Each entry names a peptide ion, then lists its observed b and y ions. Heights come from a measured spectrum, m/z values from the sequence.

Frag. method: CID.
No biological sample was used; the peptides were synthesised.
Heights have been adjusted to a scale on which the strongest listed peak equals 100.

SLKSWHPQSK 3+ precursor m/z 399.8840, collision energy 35
- (147.113,1%) = y1+
- (165.113,1%) = b3++
- (201.123,9%) = b2+
- (230.132,19%) = y4++
- (234.145,3%) = y2+
- (298.661,3%) = y5++
- (301.668,1%) = b5++
- (329.218,3%) = b3+
- (362.203,3%) = y3+
- (370.198,29%) = b6++
- (391.701,3%) = y6++
- (416.250,2%) = b4+
- (418.724,1%) = b7++
- (435.217,12%) = y7++
- (459.256,66%) = y4+
- (482.754,5%) = b8++
- (499.264,100%) = y8++
- (526.270,8%) = b9++
- (555.806,5%) = y9++
- (596.315,4%) = y5+
- (602.330,1%) = b5+
- (739.389,9%) = b6+
- (782.394,1%) = y6+
- (836.441,1%) = b7+
- (869.426,5%) = y7+
- (997.521,1%) = y8+

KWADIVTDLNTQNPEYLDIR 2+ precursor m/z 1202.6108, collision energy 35
- (386.219,2%) = b3+
- (403.230,3%) = y3+
- (501.246,4%) = b4+
- (516.314,3%) = y4+
- (578.803,1%) = b10++
- (614.330,5%) = b5+
- (624.815,2%) = y10++
- (629.327,1%) = b11++
- (679.377,8%) = y5+
- (693.357,1%) = b12++
- (713.398,9%) = b6+
- (738.378,1%) = y12++
- (750.378,4%) = b13++
- (808.420,3%) = y6+
- (814.446,8%) = b7+
- (846.415,2%) = y14++
- (863.426,9%) = b15++
- (905.473,31%) = y7+
- (929.473,16%) = b8+
- (944.957,1%) = b16++
- (952.492,2%) = y16++
- (1001.499,3%) = b17++
- (1019.516,22%) = y8+
- (1042.557,9%) = b9+
- (1045.524,1%) = y18++
- (1115.555,1%) = b19++
- (1138.563,100%) = y19++
- (1147.574,10%) = y9+
- (1156.600,7%) = b10+
- (1248.622,10%) = y10+
- (1257.647,4%) = b11+
- (1362.665,17%) = y11+
- (1385.706,9%) = b12+
- (1475.749,28%) = y12+
- (1499.749,15%) = b13+
- (1590.776,14%) = y13+
- (1691.823,25%) = y14+
- (1725.844,10%) = b15+
- (1790.892,18%) = y15+
- (1888.908,5%) = b16+
- (1903.976,11%) = y16+

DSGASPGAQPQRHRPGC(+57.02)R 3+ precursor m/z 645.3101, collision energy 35
- (203.066,1%) = b2+
- (245.116,1%) = y4++
- (260.088,7%) = b3+
- (323.166,1%) = y5++
- (331.125,7%) = b4+
- (391.696,10%) = y6++
- (392.171,2%) = y3+
- (418.157,8%) = b5+
- (469.746,2%) = y7++
- (489.224,15%) = y4+
- (515.210,2%) = b6+
- (572.231,4%) = b7+
- (576.773,5%) = b12++
- (582.302,10%) = y9++
- (646.331,2%) = y10++
- (681.850,17%) = y11++
- (710.360,8%) = y12++
- (723.353,10%) = b14++
- (758.887,100%) = y13++
- (771.327,1%) = b9+
- (782.384,1%) = y6+
- (800.390,1%) = b16++
- (837.921,8%) = y15++
- (866.432,20%) = y16++
- (868.380,1%) = b10+
- (880.406,3%) = b17++
- (909.948,1%) = y17++
- (996.438,1%) = b11+
- (1066.544,1%) = y8+
- (1152.539,2%) = b12+
- (1163.596,1%) = y9+
- (1289.598,1%) = b13+

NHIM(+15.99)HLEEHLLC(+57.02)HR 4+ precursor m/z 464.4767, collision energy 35
- (156.593,1%) = y2++
- (158.074,1%) = y3+++
- (175.119,4%) = y1+
- (183.100,1%) = b3++
- (217.101,1%) = b5+++
- (236.608,2%) = y3++
- (252.109,6%) = b2+
- (256.618,1%) = b4++
- (279.150,2%) = y6+++
- (293.150,5%) = y4++
- (312.178,7%) = y2+
- (322.164,1%) = y7+++
- (325.147,7%) = b5++
- (340.824,2%) = b8+++
- (349.692,12%) = y5++
- (365.178,4%) = y8+++
- (365.193,4%) = b3+
- (381.689,5%) = b6++
- (386.510,6%) = b9+++
- (402.873,9%) = y9+++
- (418.221,7%) = y6++
- (424.205,12%) = b10+++
- (446.211,9%) = b7++
- (448.559,100%) = y10+++
- (472.209,24%) = y3+
- (482.743,6%) = y7++
- (497.571,9%) = y11+++
- (510.732,4%) = b8++
- (512.229,2%) = b4+
- (515.243,3%) = b12+++
- (547.264,23%) = y8++
- (560.929,6%) = b13+++
- (579.261,37%) = b9++
- (580.952,8%) = y13+++
- (585.293,20%) = y4+
- (603.806,23%) = y9++
- (635.803,13%) = b10++
- (649.287,5%) = b5+
- (672.336,5%) = y10++
- (698.377,3%) = y5+
- (762.372,1%) = b6+
- (772.361,2%) = b12++
- (840.890,1%) = b13++
- (870.925,1%) = y13++
- (891.414,1%) = b7+
- (964.478,1%) = y7+
- (1020.457,2%) = b8+
- (1093.521,1%) = y8+

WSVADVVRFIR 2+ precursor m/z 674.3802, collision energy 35
- (274.119,3%) = b2+
- (288.203,4%) = y2+
- (373.187,10%) = b3+
- (395.258,26%) = y6++
- (435.271,5%) = y3+
- (444.224,7%) = b4+
- (452.772,2%) = y7++
- (457.248,5%) = b8++
- (488.290,7%) = y8++
- (530.782,100%) = b9++
- (537.825,15%) = y9++
- (559.251,24%) = b5+
- (581.341,11%) = y10++
- (587.324,12%) = b10++
- (591.373,3%) = y4+
- (690.441,2%) = y5+
- (757.388,3%) = b7+
- (789.509,12%) = y6+
- (904.536,8%) = y7+
- (913.489,5%) = b8+
- (975.573,6%) = y8+
- (1060.557,6%) = b9+
- (1074.642,1%) = y9+
- (1161.674,1%) = y10+
- (1173.641,26%) = b10+

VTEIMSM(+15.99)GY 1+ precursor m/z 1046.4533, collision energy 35
- (330.166,3%) = b3+
- (386.138,13%) = y3+
- (443.250,13%) = b4+
- (473.170,46%) = y4+
- (574.291,32%) = b5+
- (604.211,80%) = y5+
- (661.323,17%) = b6+
- (717.295,55%) = y6+
- (808.358,100%) = b7+
- (846.337,23%) = y7+
- (865.379,77%) = b8+
- (947.385,4%) = y8+

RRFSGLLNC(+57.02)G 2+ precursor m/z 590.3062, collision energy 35
- (236.070,64%) = y2+
- (302.669,10%) = b5++
- (313.210,19%) = b2+
- (350.113,38%) = y3+
- (359.211,17%) = b6++
- (415.753,50%) = b7++
- (460.278,15%) = b3+
- (463.197,11%) = y4+
- (472.775,100%) = b8++
- (512.256,9%) = y9++
- (547.310,7%) = b4+
- (552.790,54%) = b9++
- (576.281,11%) = y5+
- (604.331,8%) = b5+
- (633.302,6%) = y6+
- (717.415,14%) = b6+
- (720.334,4%) = y7+
- (830.500,17%) = b7+
- (867.403,11%) = y8+
- (944.542,10%) = b8+
- (1023.504,17%) = y9+
- (1104.573,1%) = b9+

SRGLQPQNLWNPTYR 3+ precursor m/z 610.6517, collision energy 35
- (175.119,1%) = y1+
- (220.119,1%) = y3++
- (244.140,1%) = b2+
- (268.645,4%) = y4++
- (271.656,1%) = b5++
- (301.162,3%) = b3+
- (320.182,2%) = b6++
- (325.666,4%) = y5++
- (338.182,4%) = y2+
- (384.212,14%) = b7++
- (414.246,6%) = b4+
- (418.706,13%) = y6++
- (439.230,3%) = y3+
- (441.233,23%) = b8++
- (475.248,9%) = y7++
- (497.775,95%) = b9++
- (532.270,9%) = y8++
- (536.283,57%) = y4+
- (542.305,54%) = b5+
- (590.815,51%) = b10++
- (596.299,9%) = y9++
- (639.357,29%) = b6+
- (644.825,71%) = y10++
- (647.836,58%) = b11++
- (650.326,78%) = y5+
- (696.363,4%) = b12++
- (708.855,3%) = y11++
- (765.397,2%) = y12++
- (767.416,8%) = b7+
- (793.907,5%) = y13++
- (828.418,3%) = b14++
- (836.405,100%) = y6+
- (881.459,8%) = b8+
- (949.489,10%) = y7+
- (994.543,11%) = b9+
- (1063.532,15%) = y8+
- (1180.622,2%) = b10+
- (1191.591,1%) = y9+
- (1288.643,1%) = y10+
- (1294.665,1%) = b11+